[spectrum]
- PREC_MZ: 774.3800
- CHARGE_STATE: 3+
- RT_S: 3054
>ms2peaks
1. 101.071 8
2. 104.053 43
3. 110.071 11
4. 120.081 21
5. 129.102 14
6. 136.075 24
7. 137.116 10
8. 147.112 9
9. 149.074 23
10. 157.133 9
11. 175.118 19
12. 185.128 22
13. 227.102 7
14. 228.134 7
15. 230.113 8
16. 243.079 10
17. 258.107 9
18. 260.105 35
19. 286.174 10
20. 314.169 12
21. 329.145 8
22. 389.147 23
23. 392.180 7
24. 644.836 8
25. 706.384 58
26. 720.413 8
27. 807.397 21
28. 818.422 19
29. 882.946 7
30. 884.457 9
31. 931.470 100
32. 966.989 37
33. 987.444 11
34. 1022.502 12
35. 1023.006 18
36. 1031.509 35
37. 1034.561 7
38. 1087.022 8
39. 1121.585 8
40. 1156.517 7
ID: MQEAPESATVIFAGDTNLRDR
Confidence: probable
Lower-ranked matches: none
Modifications: none
Formula: C97H157N29O35S
Error: +2.8 ppm
Cleavages seen: 6 of 20
Protein match: Tyrosyl-DNA phosphodiesterase 2 (TDP2, O95551)
Protein positions: 248-268
Taxon: Homo sapiens
Neutral mass: 2320.118 Da
Order taken from the database: M1-Q2, S7-D20
Annotated peaks:
mz,ion
101.071,imm. Q
104.053,imm. M
120.081,imm. F
175.118,y1
227.102,internal-PE
228.134,internal-NL
230.113,internal-QE-28
243.079,b2-17
258.107,internal-QE
260.105,b2
329.145,internal-QEA
389.147,b3
818.422,y15^2
882.946,y16^2
931.470,y17^2
966.989,y18^2
1022.502,y19-18^2
1023.006,y19-17^2
1031.509,y19^2
1087.022,y20-17^2

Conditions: The sample originates from Homo sapiens. Sample conditions: strain: HEK293; material: cells; extract: total proteome; method: SILAC labelling; fraction: 06. The proteins underwent trypsin digestion. Acquired with HCD fragmentation.